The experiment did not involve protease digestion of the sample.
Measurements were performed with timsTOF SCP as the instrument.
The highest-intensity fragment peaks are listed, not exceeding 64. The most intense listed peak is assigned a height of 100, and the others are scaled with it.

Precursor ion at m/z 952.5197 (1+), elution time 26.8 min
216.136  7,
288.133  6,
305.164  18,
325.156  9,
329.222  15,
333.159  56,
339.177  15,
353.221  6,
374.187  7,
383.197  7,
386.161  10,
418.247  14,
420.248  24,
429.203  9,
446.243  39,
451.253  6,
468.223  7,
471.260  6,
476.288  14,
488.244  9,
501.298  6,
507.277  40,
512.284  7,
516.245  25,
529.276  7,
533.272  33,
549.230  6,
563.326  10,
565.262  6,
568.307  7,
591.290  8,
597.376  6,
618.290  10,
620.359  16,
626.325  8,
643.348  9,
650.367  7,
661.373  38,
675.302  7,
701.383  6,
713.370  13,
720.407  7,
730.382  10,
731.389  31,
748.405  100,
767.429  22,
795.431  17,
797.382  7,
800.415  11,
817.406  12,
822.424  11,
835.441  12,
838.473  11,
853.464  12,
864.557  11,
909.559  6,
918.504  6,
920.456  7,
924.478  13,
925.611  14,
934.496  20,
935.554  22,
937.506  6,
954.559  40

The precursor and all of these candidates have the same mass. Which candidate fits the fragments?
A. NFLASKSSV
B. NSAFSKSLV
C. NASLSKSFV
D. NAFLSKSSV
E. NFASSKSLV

Answer: D, NAFLSKSSV. How many b and y ions match? 8 for A, 2 for B, 3 for C, 11 for D and 4 for E.

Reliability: very high, 99%
Marked peaks: 420.25 [y(4)], 507.28 [y(5)], 620.36 [y(6)], 767.43 [y(7)], 838.47 [y(8)], 333.16 [b(3)], 446.24 [b(4)], 533.27 [b(5)], 661.37 [b(6)], 748.41 [b(7)], 835.44 [b(8)], 516.25 [b(5)-NH3], 730.38 [b(7)-H2O], 731.39 [b(7)-NH3], 305.16 [a(3)], 418.25 [a(4)], 720.41 [a(7)], 934.50 [parent-H2O], 216.14 [int. SK], 329.22 [int. LSK], 476.29 [int. FLSK]